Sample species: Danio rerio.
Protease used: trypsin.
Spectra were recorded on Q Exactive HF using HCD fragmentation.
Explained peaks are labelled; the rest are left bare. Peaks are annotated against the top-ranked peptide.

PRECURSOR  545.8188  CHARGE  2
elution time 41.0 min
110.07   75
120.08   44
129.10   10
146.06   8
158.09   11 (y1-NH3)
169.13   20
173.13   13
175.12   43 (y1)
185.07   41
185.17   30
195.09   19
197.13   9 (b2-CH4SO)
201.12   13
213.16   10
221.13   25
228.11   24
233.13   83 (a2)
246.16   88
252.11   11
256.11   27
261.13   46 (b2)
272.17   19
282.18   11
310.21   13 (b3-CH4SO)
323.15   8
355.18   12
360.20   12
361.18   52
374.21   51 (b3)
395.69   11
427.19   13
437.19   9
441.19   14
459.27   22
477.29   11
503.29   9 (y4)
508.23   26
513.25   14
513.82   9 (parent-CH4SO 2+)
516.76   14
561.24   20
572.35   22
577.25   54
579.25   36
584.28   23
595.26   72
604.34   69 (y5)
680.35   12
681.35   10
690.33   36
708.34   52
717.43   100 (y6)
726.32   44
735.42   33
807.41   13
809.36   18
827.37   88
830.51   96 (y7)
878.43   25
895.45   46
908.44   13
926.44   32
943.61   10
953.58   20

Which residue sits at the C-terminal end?
Arginine, written R.

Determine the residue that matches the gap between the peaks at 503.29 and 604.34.
Here the gap is 101.05, a match for threonine (T) with its residue mass of 101.05.

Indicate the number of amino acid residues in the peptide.
A total of 9 residues.

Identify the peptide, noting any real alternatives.
M(+15.99)LLITQVTR
Probability: 99%

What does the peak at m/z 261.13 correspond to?
The peak at m/z 261.13 belongs to b2, i.e. the first 2 residues (ML), charge 1+.

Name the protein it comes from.
Rab GDP dissociation inhibitor (gdi2, Q7ZVL9), residues 90 to 98.

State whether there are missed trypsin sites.
Count: 0.